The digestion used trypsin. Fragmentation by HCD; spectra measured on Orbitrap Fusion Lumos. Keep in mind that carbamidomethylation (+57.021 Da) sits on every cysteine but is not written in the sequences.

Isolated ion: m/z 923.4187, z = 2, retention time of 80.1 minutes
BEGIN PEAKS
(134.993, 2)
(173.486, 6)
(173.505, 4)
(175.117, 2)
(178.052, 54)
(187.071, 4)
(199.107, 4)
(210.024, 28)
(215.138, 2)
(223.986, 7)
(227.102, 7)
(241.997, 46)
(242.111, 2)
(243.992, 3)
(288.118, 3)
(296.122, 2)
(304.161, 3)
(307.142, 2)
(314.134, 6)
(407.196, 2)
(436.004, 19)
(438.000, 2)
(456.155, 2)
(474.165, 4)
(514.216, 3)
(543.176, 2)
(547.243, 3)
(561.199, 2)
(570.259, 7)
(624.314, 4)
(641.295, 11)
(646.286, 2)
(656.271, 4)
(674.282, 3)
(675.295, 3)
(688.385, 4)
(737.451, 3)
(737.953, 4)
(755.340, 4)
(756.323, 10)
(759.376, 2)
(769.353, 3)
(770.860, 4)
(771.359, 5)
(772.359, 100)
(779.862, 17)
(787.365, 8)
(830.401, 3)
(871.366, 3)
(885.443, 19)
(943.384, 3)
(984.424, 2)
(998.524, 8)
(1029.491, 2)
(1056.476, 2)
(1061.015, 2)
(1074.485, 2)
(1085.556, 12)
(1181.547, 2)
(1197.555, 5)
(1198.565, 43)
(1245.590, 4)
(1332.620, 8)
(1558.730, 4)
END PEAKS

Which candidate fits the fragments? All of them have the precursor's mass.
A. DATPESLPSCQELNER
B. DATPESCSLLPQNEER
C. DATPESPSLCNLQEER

B, sequence DATPESCSLLPQNEER. How many b and y ions does each candidate match? 10 for A, 16 for B and 10 for C.

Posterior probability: 99%
Annotation: 175.117: y1, 187.071: b2, 288.118: b3, 296.122: int PES-H2O, 304.161: y2, 314.134: int PES, 474.165: int PESC, 514.216: b5, 547.243: y4, 561.199: int PESCS, 674.282: int PESCSL, 675.295: y5, 755.340: y6-NH3, 770.860: y13-H2O²⁺, 771.359: y13-NH3²⁺, 772.359: y6, 779.862: y13²⁺, 885.443: y7, 943.384: b9-H2O, 998.524: y8, 1056.476: b10-H2O, 1074.485: b10, 1085.556: y9, 1245.590: y10, 1332.620: y11, 1558.730: y13